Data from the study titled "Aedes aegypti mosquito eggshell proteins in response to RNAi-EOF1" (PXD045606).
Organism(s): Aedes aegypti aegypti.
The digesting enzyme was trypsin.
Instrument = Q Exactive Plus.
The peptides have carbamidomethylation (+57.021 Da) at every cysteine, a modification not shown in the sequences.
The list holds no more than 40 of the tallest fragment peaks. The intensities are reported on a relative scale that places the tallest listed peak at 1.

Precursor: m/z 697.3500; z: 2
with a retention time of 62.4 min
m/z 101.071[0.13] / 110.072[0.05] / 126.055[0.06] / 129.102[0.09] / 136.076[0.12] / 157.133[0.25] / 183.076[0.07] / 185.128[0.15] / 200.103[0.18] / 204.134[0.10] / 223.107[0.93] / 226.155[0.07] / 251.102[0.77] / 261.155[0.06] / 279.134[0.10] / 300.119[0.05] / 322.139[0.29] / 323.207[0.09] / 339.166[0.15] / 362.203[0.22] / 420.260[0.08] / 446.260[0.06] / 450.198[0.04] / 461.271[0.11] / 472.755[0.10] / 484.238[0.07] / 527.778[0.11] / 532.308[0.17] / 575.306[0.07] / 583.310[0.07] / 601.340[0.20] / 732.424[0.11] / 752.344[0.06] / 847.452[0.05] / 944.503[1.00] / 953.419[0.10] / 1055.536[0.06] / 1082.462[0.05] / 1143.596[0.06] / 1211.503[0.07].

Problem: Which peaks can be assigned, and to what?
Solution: 101.071 = Q immonium, 129.102 = y1-H2O, 136.076 = Y immonium, 157.133 = internal IA-CO, 185.128 = internal IA, 200.103 = internal AQ, 204.134 = y2, 223.107 = a2, 251.102 = b2, 261.155 = y3, 300.119 = internal PDS, 322.139 = b3, 362.203 = y4, 450.198 = b4, 461.271 = y5, 472.755 = y10^2, 484.238 = internal PDSIA, 527.778 = y11-H2O^2, 532.308 = y6, 583.310 = internal PDSIAV, 732.424 = y8, 847.452 = y9, 944.503 = y10, 1055.536 = y11-NH3, 1143.596 = y12

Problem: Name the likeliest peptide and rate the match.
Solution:
1. SYAQPDSIAVTGGK [0.99]

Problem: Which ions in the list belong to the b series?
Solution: b2, b3 and b4.

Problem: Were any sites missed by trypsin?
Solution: There are none.

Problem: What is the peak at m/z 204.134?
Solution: What appears at m/z 204.134 is y2, namely the last 2 residues (GK), charge 1+.